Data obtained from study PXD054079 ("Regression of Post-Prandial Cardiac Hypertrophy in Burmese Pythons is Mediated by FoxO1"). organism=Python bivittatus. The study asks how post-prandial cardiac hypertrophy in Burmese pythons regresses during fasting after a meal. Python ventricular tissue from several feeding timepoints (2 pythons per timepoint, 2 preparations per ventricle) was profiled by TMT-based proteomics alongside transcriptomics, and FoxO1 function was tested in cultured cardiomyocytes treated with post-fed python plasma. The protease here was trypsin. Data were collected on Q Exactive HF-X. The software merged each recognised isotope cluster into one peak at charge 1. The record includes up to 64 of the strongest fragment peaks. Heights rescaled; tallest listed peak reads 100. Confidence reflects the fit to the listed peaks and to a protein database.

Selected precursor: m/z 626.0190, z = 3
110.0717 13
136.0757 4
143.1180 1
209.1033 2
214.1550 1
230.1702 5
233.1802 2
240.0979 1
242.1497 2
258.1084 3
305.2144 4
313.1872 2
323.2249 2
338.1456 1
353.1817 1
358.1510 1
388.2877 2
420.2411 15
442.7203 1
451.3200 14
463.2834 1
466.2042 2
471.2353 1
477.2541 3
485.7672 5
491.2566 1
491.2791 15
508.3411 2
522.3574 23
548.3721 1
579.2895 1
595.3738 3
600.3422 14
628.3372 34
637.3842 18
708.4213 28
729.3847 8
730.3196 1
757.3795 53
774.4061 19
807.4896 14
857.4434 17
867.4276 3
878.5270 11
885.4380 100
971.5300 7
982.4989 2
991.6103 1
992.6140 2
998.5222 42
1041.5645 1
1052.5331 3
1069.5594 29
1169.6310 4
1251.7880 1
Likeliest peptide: [TMTpro]-DAHEQLAVADAK[TMTpro]
Certainty: confident
Chemical formula: C69[13C]14H136N18[15N]4O26
Calculated monoisotopic mass: 1875.0347 Da
Mass error: +0.2 ppm
Bonds covered: 11 of 11
Source protein: Nucleolar protein 58 (NOP58, A0A9F2KVC5)
Protein positions: 83-94
Organism: Python bivittatus
Neutral mass: 1875.035 Da
Interpreted peaks:
110.0717 13 imm(H)
136.0757 4 none
143.1180 1 none
209.1033 2 internal AH
214.1550 1 internal QL-CO
230.1702 5 none
233.1802 2 none
240.0979 1 internal EQ-H2O
242.1497 2 internal QL
258.1084 3 internal EQ
305.2144 4 whole tag
313.1872 2 internal QLA
323.2249 2 none
338.1456 1 internal AHE
353.1817 1 none
358.1510 1 none
388.2877 2 none
420.2411 15 b(1)
442.7203 1 none
451.3200 14 y(1)
463.2834 1 a(2)
466.2042 2 internal AHEQ
471.2353 1 none
477.2541 3 none
485.7672 5 none
491.2566 1 b(6)-NH3^2+
491.2791 15 b(2)
508.3411 2 none
522.3574 23 y(2)
548.3721 1 none
579.2895 1 none
595.3738 3 none
600.3422 14 a(3)
628.3372 34 b(3)
637.3842 18 y(3)
708.4213 28 y(4)
729.3847 8 a(4)
730.3196 1 none
757.3795 53 b(4)
774.4061 19 none
807.4896 14 y(5)
857.4434 17 a(5)
867.4276 3 b(5)-H2O
878.5270 11 y(6)
885.4380 100 b(5)
971.5300 7 none
982.4989 2 none
991.6103 1 y(7)
992.6140 2 none
998.5222 42 b(6)
1041.5645 1 a(7)
1052.5331 3 b(7)-NH3
1069.5594 29 b(7)
1169.6310 4 none
1251.7880 1 none